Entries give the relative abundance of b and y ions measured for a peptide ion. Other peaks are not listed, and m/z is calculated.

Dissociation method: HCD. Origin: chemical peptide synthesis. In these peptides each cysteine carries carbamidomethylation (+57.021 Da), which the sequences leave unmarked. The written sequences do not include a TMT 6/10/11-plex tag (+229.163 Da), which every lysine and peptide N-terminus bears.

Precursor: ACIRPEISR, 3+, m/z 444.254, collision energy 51
-----
mass_to_charge 301.207 | height 1000 | label b1
mass_to_charge 175.119 | height 990 | label y1
mass_to_charge 461.238 | height 910 | label b2
mass_to_charge 601.330 | height 490 | label y5
mass_to_charge 375.235 | height 340 | label y3
mass_to_charge 262.151 | height 230 | label y2
mass_to_charge 504.278 | height 180 | label y4
mass_to_charge 574.322 | height 110 | label b3
mass_to_charge 365.715 | height 100 | label b4++
mass_to_charge 478.763 | height 50 | label b6++
mass_to_charge 435.761 | height 20 | label y7++
mass_to_charge 379.219 | height 10 | label y6++
mass_to_charge 515.777 | height 10 | label y8++
-----

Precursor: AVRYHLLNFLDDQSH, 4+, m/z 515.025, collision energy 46
-----
mass_to_charge 156.077 | height 1000 | label y1
mass_to_charge 428.753 | height 970 | label b5++
mass_to_charge 598.859 | height 778 | label b8++
mass_to_charge 485.295 | height 576 | label b6++
mass_to_charge 243.109 | height 374 | label y2
mass_to_charge 541.837 | height 293 | label b7++
mass_to_charge 601.221 | height 162 | label y5
mass_to_charge 278.692 | height 131 | label b3++
mass_to_charge 486.194 | height 81 | label y4
mass_to_charge 486.292 | height 71 | label b10+++
mass_to_charge 856.499 | height 61 | label b5
mass_to_charge 301.207 | height 51 | label b1
mass_to_charge 360.224 | height 51 | label b4++
mass_to_charge 400.276 | height 51 | label b2
mass_to_charge 371.167 | height 40 | label y3
mass_to_charge 719.440 | height 40 | label b4
mass_to_charge 286.171 | height 30 | label b5+++
mass_to_charge 556.377 | height 30 | label b3
mass_to_charge 672.393 | height 30 | label b9++
mass_to_charge 714.305 | height 30 | label y6
mass_to_charge 399.575 | height 20 | label b8+++
mass_to_charge 969.583 | height 20 | label b6
mass_to_charge 1196.710 | height 20 | label b8
-----

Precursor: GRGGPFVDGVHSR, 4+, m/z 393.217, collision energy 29
-----
mass_to_charge 536.790 | height 1000 | label b9++
mass_to_charge 508.280 | height 860 | label b8++
mass_to_charge 399.210 | height 780 | label y3
mass_to_charge 200.109 | height 730 | label y3++
mass_to_charge 401.232 | height 720 | label b6++
mass_to_charge 278.154 | height 390 | label y5++
mass_to_charge 262.151 | height 350 | label y2
mass_to_charge 450.766 | height 210 | label b7++
mass_to_charge 586.325 | height 190 | label b10++
mass_to_charge 279.172 | height 150 | label b4++
mass_to_charge 670.327 | height 120 | label y6
mass_to_charge 555.300 | height 110 | label y5
mass_to_charge 175.119 | height 80 | label y1
mass_to_charge 249.643 | height 70 | label y4++
mass_to_charge 335.667 | height 60 | label y6++
mass_to_charge 327.698 | height 50 | label b5++
mass_to_charge 498.278 | height 40 | label y4
mass_to_charge 338.510 | height 30 | label y9+++
mass_to_charge 385.201 | height 30 | label y7++
mass_to_charge 222.150 | height 20 | label b2++
mass_to_charge 436.905 | height 20 | label b11+++
mass_to_charge 458.735 | height 20 | label y8++
mass_to_charge 1072.574 | height 20 | label b9
mass_to_charge 507.262 | height 10 | label y9++
mass_to_charge 769.395 | height 10 | label y7
mass_to_charge 801.457 | height 10 | label b6
-----

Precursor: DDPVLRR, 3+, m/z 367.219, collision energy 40
-----
mass_to_charge 175.119 | height 1000 | label y1
mass_to_charge 460.224 | height 960 | label b2
mass_to_charge 345.197 | height 530 | label b1
mass_to_charge 320.716 | height 460 | label y5++
mass_to_charge 557.277 | height 80 | label b3
mass_to_charge 444.304 | height 70 | label y3
mass_to_charge 543.373 | height 60 | label y4
mass_to_charge 222.656 | height 40 | label y3++
mass_to_charge 272.190 | height 40 | label y4++
mass_to_charge 331.220 | height 30 | label y2
mass_to_charge 656.345 | height 20 | label b4
mass_to_charge 378.230 | height 10 | label y6++
-----

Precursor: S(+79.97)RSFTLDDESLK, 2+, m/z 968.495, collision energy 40
-----
mass_to_charge 376.276 | height 1000 | label y1
mass_to_charge 705.434 | height 520 | label y4
mass_to_charge 820.461 | height 450 | label y5
mass_to_charge 576.392 | height 400 | label y3
mass_to_charge 489.360 | height 230 | label y2
mass_to_charge 935.488 | height 110 | label y6
mass_to_charge 1149.620 | height 80 | label y8
mass_to_charge 1048.572 | height 70 | label y7
mass_to_charge 1383.720 | height 70 | label y10
mass_to_charge 770.414 | height 40 | label y11++
mass_to_charge 1296.688 | height 40 | label y9
-----

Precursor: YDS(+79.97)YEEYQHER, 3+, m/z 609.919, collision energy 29
-----
mass_to_charge 441.220 | height 1000 | label y3
mass_to_charge 569.279 | height 1000 | label y4
mass_to_charge 732.342 | height 870 | label y5
mass_to_charge 861.385 | height 610 | label y6
mass_to_charge 366.675 | height 510 | label y5++
mass_to_charge 175.119 | height 470 | label y1
mass_to_charge 304.162 | height 400 | label y2
mass_to_charge 431.196 | height 380 | label y6++
mass_to_charge 508.260 | height 300 | label b2
mass_to_charge 221.114 | height 260 | label y3++
mass_to_charge 1096.407 | height 240 | label b6
mass_to_charge 967.365 | height 200 | label b5
mass_to_charge 495.717 | height 170 | label y7++
mass_to_charge 990.428 | height 140 | label y7
mass_to_charge 393.234 | height 90 | label b1
mass_to_charge 285.143 | height 60 | label y4++
mass_to_charge 827.319 | height 40 | label b10++
-----

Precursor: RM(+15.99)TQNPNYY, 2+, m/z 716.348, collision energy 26
-----
mass_to_charge 625.811 | height 1000 | label b8++
mass_to_charge 544.279 | height 620 | label b7++
mass_to_charge 876.456 | height 310 | label b5
mass_to_charge 556.240 | height 300 | label y4
mass_to_charge 438.732 | height 160 | label b5++
mass_to_charge 1087.552 | height 130 | label b7
mass_to_charge 345.145 | height 120 | label y2
mass_to_charge 762.413 | height 70 | label b4
mass_to_charge 670.283 | height 60 | label y5
mass_to_charge 386.271 | height 50 | label b1
mass_to_charge 487.258 | height 50 | label b6++
-----